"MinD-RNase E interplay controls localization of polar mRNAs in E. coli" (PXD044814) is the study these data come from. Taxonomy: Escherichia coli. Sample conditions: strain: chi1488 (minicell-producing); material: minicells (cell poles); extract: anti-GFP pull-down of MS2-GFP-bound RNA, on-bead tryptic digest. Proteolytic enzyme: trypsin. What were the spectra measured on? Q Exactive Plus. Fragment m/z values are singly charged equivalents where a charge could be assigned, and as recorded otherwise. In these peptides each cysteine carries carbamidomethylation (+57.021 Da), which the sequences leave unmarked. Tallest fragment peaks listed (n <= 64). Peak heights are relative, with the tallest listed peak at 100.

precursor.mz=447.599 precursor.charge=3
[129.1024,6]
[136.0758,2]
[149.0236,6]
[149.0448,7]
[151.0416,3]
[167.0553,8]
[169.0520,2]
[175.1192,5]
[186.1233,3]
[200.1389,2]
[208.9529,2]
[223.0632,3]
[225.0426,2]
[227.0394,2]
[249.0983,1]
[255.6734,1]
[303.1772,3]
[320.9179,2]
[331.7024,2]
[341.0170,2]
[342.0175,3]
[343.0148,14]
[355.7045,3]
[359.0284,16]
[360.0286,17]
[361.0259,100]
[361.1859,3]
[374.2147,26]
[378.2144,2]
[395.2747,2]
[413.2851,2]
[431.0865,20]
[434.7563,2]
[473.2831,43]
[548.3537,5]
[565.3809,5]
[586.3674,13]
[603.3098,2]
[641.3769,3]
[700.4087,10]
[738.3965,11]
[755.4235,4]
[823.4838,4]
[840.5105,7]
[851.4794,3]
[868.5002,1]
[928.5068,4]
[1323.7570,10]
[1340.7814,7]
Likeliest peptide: KGKVPMNIVAQR
Estimated probability: 99%
Modifications: none
Elemental formula: C58H105N19O15S
Protein: Trigger factor (tig, P0A851)
Protein positions: 46-57
Taxon: Escherichia coli
Stretches of unproven order: K1-G2, K3-V4
Ion assignments: 175.12 is y1, 186.12 is b2, 255.67 is b5++, 303.18 is y2, 374.21 is y3, 378.21 is b7++, 395.27 is b4-H2O, 413.29 is b4, 434.76 is b8++, 473.28 is y4, 586.37 is y5, 641.38 is b6, 700.41 is y6, 738.40 is b7-NH3, 755.42 is b7, 840.51 is a8, 851.48 is b8-NH3, 868.50 is b8, 928.51 is y8, 1340.78 is prec